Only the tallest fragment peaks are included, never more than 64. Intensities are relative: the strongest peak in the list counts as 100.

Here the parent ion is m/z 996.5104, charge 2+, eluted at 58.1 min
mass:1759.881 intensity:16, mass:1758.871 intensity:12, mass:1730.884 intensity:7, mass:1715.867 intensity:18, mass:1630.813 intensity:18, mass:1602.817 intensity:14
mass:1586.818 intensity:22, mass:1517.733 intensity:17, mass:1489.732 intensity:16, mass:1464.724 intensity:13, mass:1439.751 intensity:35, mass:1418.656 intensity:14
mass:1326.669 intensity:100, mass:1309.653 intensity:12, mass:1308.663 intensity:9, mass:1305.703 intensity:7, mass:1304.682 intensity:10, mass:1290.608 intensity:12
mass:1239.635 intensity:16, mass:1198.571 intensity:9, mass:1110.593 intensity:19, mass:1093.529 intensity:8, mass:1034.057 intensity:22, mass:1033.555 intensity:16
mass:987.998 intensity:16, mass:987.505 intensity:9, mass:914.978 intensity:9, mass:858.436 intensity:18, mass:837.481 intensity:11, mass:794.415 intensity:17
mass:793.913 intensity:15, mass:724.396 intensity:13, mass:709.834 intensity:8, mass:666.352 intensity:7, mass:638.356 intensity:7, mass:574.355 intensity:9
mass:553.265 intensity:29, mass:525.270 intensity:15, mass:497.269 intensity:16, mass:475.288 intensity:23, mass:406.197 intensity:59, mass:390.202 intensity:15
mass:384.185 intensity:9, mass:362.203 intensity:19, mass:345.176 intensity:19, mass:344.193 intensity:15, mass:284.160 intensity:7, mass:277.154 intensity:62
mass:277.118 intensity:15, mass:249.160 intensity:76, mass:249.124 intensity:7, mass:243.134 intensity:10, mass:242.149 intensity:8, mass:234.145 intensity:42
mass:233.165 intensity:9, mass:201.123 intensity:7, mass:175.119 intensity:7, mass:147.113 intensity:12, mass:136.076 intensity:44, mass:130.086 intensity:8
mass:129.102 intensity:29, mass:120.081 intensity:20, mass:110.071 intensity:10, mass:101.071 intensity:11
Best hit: unidentified

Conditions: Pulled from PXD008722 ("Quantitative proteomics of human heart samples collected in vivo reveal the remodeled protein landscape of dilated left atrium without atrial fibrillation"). The sample material stems from Homo sapiens. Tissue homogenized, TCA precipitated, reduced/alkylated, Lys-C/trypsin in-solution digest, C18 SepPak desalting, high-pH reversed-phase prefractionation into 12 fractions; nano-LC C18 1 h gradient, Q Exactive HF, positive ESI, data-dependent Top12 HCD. Experimental condition: material: right atrium biopsy; clinical group: mitral valve regurgitation; fraction: 6. The digesting enzyme was trypsin. Fragmentation = HCD.